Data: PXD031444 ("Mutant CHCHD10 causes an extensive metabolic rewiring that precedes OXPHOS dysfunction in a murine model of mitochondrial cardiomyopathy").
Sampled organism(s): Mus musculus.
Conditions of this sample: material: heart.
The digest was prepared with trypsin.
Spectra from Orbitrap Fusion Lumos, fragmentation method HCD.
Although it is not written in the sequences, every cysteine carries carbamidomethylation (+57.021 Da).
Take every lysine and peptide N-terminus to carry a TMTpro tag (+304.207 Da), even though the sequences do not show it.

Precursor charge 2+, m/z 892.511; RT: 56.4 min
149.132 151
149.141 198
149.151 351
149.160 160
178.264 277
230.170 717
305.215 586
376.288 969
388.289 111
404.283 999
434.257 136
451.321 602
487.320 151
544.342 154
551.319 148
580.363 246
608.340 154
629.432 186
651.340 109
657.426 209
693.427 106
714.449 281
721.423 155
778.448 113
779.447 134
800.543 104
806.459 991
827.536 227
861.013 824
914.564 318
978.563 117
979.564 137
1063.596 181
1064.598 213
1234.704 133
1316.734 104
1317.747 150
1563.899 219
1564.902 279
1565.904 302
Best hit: VM[Oxidation]GLGLSPEEK
Match probability: 0.99
PTMs: oxidation on M2
Calculated mass: 1783.0047 Da
Intensity explained: 62%
Source protein: Apoptosis-inducing factor 1, mitochondrial (Aifm1, Q9Z0X1)
What each peak is:
305.215	intact tag
376.288	a1
404.283	b1
451.321	y1
487.320	b2-CH4SO
544.342	b3-CH4SO
551.319	b2
580.363	y2
608.340	b3
657.426	b4-CH4SO
693.427	a4
714.449	b5-CH4SO
721.423	b4
778.448	b5
806.459	y4
827.536	b6-CH4SO
914.564	b7-CH4SO
978.563	b7
979.564	b7 iso1
1063.596	y7
1064.598	y7 iso1
1316.734	y10-CH4SO
1317.747	y10-CH4SO iso1